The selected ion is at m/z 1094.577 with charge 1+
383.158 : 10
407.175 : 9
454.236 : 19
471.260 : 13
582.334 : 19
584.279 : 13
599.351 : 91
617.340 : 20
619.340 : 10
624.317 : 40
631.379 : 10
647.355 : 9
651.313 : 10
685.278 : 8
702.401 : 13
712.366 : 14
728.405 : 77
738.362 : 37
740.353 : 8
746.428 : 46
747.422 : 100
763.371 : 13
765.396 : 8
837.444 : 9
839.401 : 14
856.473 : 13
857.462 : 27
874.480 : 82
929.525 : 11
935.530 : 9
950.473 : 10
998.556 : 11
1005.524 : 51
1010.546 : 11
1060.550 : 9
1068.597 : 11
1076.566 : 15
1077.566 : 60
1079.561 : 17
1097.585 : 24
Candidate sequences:
  KEVNKFQMA [0.99]
Modified residues: none
Elemental formula: C48H79N13O14S
Calculated mass: 1093.5590 Da
Matched intensity: 62%
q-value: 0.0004
Protein: Signal recognition particle 14 kDa protein (SRP14, P37108)
Protein positions: 74-82
What each peak is: 624.317 (y5), 738.362 (y6), 837.444 (y7), 471.260 (b4), 599.351 (b5), 746.428 (b6), 874.480 (b7), 1005.524 (b8), 454.236 (b4-NH3), 582.334 (b5-NH3), 728.405 (b6-H2O), 856.473 (b7-H2O), 857.462 (b7-NH3), 1076.566 (precursor-H2O), 1077.566 (precursor-NH3), 407.175 (FQM internal)

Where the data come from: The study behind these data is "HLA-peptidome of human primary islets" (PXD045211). Biological source: Homo sapiens. Islets lysed by bead beating in IGEPAL buffer; HLA-I complexes immunoprecipitated with W6/32 beads, peptides acid-eluted, 5 kDa filtered, C18 cleaned; nanoElute Aurora C18 60 min gradient on timsTOF SCP, DDA-PASEF. Sample details: material: pancreatic islets; clinical group: non-diabetic donor; treatment: none (untreated); extract: HLA class I-bound peptides (W6/32 immunoprecipitation). The peptides went into the measurement without being digested by a protease. MS/MS acquired on timsTOF SCP.